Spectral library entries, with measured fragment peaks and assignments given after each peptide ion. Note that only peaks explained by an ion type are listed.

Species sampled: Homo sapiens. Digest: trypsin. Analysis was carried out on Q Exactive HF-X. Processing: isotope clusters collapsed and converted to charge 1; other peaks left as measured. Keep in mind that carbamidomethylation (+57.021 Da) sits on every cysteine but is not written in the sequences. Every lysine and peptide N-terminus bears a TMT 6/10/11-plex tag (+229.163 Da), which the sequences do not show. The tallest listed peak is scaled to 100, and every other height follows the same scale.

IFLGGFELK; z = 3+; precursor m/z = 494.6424
1. 102.055  12.3 "imm E"
2. 120.081  100.0 "imm F"
3. 177.102  8.4 "internal-GF-CO"
4. 205.097  1.1 "internal-GF"
5. 230.170  27.4 "whole tag"
6. 249.124  3.7 "internal-FE-CO"
7. 277.118  3.2 "internal-FE"
8. 315.259  12.3 "a1"
9. 343.254  29.9 "b1"
10. 359.248  1.1 "y1-NH3"
11. 376.275  80.2 "y1"
12. 462.327  3.6 "a2"
13. 489.359  62.4 "y2"
14. 490.322  43.1 "b2"
15. 575.412  1.9 "a3"
16. 600.392  7.7 "y3-H2O"
17. 603.407  13.9 "b3"
18. 618.403  23.9 "y3"
19. 660.428  3.3 "b4"
20. 689.454  4.1 "a5"
21. 717.449  63.6 "b5"
22. 836.521  12.4 "a6"
23. 864.518  10.4 "b6"
24. 993.560  4.3 "b7"
Estimated confidence: almost certain, 99%

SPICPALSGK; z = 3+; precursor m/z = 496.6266
1. 133.043  52.5 "imm C(cam)"
2. 230.170  59.8 "whole tag"
3. 317.202  26.9 "b1"
4. 329.128  5.9 "internal-CPA"
5. 376.276  48.5 "y1"
6. 414.255  4.9 "b2"
7. 433.297  42.3 "y2"
8. 499.344  31.0 "a3"
9. 520.329  100.0 "y3"
10. 527.339  86.3 "b3"
11. 633.413  34.5 "y4"
12. 659.375  14.8 "a4"
13. 687.370  77.3 "b4"
14. 704.449  8.9 "y5"
15. 801.503  11.7 "y6"
16. 827.464  8.3 "a6"
17. 855.459  15.4 "b6"
Estimated confidence: almost certain, 99%

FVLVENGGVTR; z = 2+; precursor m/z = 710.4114
1. 102.055  4.9 "imm E"
2. 112.087  3.7 "imm R-NH3"
3. 120.081  11.1 "imm F"
4. 158.092  6.7 "y1-NH3"
5. 175.119  32.0 "y1"
6. 230.170  93.4 "whole tag"
7. 259.140  8.9 "y2-NH3"
8. 349.244  12.8 "a1"
9. 377.239  23.0 "b1"
10. 448.312  4.7 "a2"
11. 476.307  15.6 "b2"
12. 589.391  18.9 "b3"
13. 603.322  14.6 "y6"
14. 688.459  8.8 "b4"
15. 732.362  5.1 "y7"
16. 817.504  6.1 "b5"
17. 831.433  7.5 "y8"
18. 944.516  13.3 "y9"
19. 1043.584  12.8 "y10"
20. 1045.587  10.9 "b8"
21. 1419.821  100.0 "precursor"
Estimated confidence: almost certain, 99%

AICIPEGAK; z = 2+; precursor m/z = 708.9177
1. 102.055  7.8 "imm E"
2. 230.170  59.3 "whole tag"
3. 273.212  14.0 "a1"
4. 274.122  3.3 "internal-IC"
5. 301.207  35.6 "b1"
6. 376.276  17.4 "y1"
7. 386.296  9.0 "a2"
8. 414.291  22.5 "b2"
9. 447.313  3.9 "y2"
10. 504.334  19.9 "y3"
11. 546.327  11.1 "a3"
12. 574.323  56.1 "b3"
13. 633.378  4.1 "y4"
14. 659.411  15.1 "a4"
15. 687.407  26.4 "b4"
16. 730.430  79.1 "y5"
17. 843.514  7.3 "y6"
18. 913.504  4.8 "b6"
19. 1003.544  10.1 "y7"
20. 1116.629  5.9 "y8"
21. 1416.828  100.0 "precursor"
Estimated confidence: almost certain, 99%